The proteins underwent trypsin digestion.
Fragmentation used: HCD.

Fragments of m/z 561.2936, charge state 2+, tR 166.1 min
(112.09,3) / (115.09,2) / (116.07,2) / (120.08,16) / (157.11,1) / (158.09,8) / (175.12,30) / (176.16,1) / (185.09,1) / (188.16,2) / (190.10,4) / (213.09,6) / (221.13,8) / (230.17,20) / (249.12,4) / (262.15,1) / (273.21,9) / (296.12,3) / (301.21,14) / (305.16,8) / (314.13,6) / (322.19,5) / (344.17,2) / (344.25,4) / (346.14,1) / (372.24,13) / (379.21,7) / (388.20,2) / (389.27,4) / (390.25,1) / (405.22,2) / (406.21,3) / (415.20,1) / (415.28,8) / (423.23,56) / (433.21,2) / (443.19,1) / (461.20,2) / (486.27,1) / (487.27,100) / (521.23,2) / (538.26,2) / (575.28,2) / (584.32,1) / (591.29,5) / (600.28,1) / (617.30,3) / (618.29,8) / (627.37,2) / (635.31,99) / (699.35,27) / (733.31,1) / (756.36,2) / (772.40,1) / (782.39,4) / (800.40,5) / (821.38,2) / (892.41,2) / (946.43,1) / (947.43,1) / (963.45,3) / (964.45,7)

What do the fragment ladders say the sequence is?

The precursor sits at m/z 561.2936 with charge 2+, so the neutral mass is 1120.573 Da.

y series (read from the C-terminus; start 19.018, water plus a proton):
y1 175.12: +156.10 = R
y2 322.19: +147.07 = F
y3 423.23: +101.04 = T
y4 538.26: +115.03 = D
y5 635.31: +97.05 = P
y? 821.38: +186.07 = a gap (could be W, or A + D, or E + G, in either order)
Beyond the last y ion, up to the whole peptide (MH+): 300.20 = A with the terminal +229.16

Reading the b ions from the N-terminus, with a proton (1.007) as the start:
b1 301.21: +300.20 = A with the terminal +229.16
b2 372.24: +71.03 = A
b3 487.27: +115.03 = D
b4 584.32: +97.05 = P
b5 699.35: +115.03 = D
b6 800.40: +101.05 = T
Last b ion to whole peptide (MH+, less water): 303.17 = a gap (could be F + R, in either order)

The sequence assigned to this spectrum is [TMT6plex]-AADPDTFR, and its computed mass is 1120.572 Da.

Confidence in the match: 0.99
Fragment annotation:
* 112.09 = imm. R-NH3
* 120.08 = imm. F
* 157.11 = y1-H2O
* 158.09 = y1-NH3
* 175.12 = y1
* 185.09 = int. DP-CO
* 213.09 = int. DP
* 221.13 = int. TF-CO
* 230.17 = tag ion
* 249.12 = int. TF
* 273.21 = a1
* 296.12 = int. PDT-H2O
* 301.21 = b1
* 305.16 = y2-NH3
* 314.13 = int. PDT
* 322.19 = y2
* 344.25 = a2
* 372.24 = b2
* 405.22 = y3-H2O
* 406.21 = y3-NH3
* 423.23 = y3
* 461.20 = int. PDTF
* 487.27 = b3
* 521.23 = y4-NH3
* 538.26 = y4
* 584.32 = b4
* 617.30 = y5-H2O
* 618.29 = y5-NH3
* 635.31 = y5
* 699.35 = b5
* 733.31 = y6-NH3
* 772.40 = a6
* 782.39 = b6-H2O
* 800.40 = b6
* 821.38 = y7